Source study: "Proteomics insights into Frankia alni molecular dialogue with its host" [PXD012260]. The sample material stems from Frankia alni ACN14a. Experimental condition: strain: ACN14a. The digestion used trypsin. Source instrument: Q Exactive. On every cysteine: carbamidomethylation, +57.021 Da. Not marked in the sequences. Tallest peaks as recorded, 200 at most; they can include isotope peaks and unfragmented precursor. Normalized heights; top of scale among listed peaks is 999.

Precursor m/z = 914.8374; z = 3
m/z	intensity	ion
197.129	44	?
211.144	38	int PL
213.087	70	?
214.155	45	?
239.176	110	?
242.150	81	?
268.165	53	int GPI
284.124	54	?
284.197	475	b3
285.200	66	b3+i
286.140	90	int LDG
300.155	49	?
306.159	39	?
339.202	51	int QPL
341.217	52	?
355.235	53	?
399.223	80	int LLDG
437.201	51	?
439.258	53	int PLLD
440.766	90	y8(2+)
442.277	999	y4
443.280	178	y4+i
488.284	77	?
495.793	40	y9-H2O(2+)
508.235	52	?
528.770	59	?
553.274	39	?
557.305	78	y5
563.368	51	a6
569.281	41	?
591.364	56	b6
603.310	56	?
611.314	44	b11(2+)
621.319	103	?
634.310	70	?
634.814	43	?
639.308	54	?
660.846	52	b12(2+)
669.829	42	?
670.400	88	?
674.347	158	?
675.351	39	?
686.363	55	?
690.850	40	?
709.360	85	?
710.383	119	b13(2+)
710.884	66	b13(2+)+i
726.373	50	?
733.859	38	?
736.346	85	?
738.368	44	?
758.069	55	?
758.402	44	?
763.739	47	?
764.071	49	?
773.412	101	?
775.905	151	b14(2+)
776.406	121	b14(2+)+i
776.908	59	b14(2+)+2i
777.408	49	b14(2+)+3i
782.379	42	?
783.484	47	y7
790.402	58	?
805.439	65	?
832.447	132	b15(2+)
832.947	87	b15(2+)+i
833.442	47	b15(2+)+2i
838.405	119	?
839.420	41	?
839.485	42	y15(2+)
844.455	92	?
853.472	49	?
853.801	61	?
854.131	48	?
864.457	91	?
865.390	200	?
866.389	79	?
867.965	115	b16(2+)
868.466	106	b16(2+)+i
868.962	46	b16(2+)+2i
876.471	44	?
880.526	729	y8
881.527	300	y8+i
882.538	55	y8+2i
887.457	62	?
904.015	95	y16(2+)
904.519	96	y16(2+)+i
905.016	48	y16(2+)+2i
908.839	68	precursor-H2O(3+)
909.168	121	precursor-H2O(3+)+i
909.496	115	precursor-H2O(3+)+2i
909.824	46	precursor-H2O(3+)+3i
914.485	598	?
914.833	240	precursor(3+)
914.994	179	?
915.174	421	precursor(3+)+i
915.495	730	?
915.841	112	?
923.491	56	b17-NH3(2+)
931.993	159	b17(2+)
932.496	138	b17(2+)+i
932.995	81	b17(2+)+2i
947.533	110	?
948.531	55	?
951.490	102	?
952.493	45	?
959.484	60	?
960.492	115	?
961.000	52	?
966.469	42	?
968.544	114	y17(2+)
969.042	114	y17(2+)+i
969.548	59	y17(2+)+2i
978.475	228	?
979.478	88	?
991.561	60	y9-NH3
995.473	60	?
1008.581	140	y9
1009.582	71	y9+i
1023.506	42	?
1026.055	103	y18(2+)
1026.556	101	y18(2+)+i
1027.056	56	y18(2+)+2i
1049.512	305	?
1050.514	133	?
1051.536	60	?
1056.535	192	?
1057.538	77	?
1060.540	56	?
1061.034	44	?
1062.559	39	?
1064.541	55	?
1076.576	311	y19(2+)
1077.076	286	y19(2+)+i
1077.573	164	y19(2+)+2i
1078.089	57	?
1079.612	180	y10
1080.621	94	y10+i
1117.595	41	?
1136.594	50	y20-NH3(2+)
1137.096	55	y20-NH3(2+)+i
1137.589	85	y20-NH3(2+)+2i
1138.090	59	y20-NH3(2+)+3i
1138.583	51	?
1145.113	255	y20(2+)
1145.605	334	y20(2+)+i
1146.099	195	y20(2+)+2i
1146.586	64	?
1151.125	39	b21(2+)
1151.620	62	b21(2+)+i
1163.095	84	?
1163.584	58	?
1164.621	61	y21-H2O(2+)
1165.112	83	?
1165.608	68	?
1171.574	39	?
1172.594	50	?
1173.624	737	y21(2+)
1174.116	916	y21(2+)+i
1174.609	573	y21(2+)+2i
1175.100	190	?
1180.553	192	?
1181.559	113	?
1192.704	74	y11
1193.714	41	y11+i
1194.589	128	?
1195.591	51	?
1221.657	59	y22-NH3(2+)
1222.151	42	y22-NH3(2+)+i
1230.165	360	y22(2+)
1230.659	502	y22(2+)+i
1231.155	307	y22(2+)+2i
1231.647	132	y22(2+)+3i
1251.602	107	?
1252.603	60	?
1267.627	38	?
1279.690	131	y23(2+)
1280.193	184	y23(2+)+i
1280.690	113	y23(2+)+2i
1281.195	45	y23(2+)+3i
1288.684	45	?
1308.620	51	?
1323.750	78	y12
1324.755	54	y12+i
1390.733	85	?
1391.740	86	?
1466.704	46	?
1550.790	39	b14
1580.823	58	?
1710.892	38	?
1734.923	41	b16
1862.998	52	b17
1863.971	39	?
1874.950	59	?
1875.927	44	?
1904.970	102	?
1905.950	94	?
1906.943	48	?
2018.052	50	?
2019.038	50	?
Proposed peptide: ALVIGHTDEERVVMLAQPLLDGPIR
Conf.: very high, 99%
Alternative assignments: nothing close
Molecular formula: C121H204N34O36S
Calculated monoisotopic mass: 2741.4898 Da
Matched intensity: 60%
Backbone bonds with an ion: 19 of 24
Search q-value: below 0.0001
Source protein: Proteasome-associated ATPase (arc, Q0RLU1)
Residues: 184-208
Protein's organism: Frankia alni
Neutral mass: 2741.490 Da
Another precursor seems to contribute: LSGSHAGVEIGADGPSQMALEDLAMMR (3+, m/z 915.10): 306.159 -> y2, 437.201 -> y3, 508.235 -> y4, 553.274 -> b6, 621.319 -> y5, 709.360 -> b8, 736.346 -> y6, 838.405 -> b9, 865.390 -> y7, 951.490 -> b10, 978.475 -> y8, 1049.512 -> y9, 1180.553 -> y10, 1251.602 -> b14, 1308.620 -> y11